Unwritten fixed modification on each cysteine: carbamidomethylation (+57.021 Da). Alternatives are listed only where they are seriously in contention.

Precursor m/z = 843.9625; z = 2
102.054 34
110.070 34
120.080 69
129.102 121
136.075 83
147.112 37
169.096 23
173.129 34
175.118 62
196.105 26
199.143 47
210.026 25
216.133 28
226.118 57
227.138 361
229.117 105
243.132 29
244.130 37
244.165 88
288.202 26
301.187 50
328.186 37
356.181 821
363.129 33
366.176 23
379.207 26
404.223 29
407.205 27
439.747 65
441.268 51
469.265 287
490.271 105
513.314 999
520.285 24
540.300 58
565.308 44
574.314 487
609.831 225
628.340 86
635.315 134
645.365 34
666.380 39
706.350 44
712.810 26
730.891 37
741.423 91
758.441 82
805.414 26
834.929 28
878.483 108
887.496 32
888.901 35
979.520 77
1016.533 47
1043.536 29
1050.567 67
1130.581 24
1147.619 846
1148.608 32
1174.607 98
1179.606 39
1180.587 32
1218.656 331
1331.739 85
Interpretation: [Formyl]-VVEIAPATHLDPQLR
Confidence in the match: high
Modifications: formylation on the N-terminus
Calculated mass: 1685.9101 Da
Mass error: +0.2 ppm
Explained intensity: 82%
Bonds covered: 12 of 14
Neutral mass: 1685.910 Da
Residues whose order the peaks leave open: V1-V2, P12-Q13
Ion assignments: 175.118 (y(1)) | 288.202 (y(2)) | 513.314 (y(4)) | 628.340 (y(5)) | 741.423 (y(6)) | 878.483 (y(7)) | 439.747 (y(7)++) | 490.271 (y(8)++) | 1050.567 (y(9)) | 1147.619 (y(10)) | 574.314 (y(10)++) | 1218.656 (y(11)) | 609.831 (y(11)++) | 1331.739 (y(12)) | 730.891 (y(13)++) | 227.138 (b(2)) | 356.181 (b(3)) | 469.265 (b(4)) | 540.300 (b(5)) | 1174.607 (b(11)) | 565.308 (y(10)-H2O++) | 199.143 (a(2)) | 328.186 (a(3)) | 441.268 (a(4)) | 169.096 (internal-AP) | 226.118 (internal-PQ) | 229.117 (internal-VE) | 243.132 (internal-EI) | 366.176 (internal-HLD) | 407.205 (internal-PATH) | 520.285 (internal-PATHL) | 635.315 (internal-PATHLD) | 102.054 (E immonium) | 110.070 (H immonium)

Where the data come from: The sample was taken from Mus musculus. Recorded for this sample: material: keratinocytes; genotype: Cre-inducible TurboID-MAP3K1 transgenic. Protease: trypsin. The fragmentation method was HCD, and the measurements were made on Orbitrap Eclipse.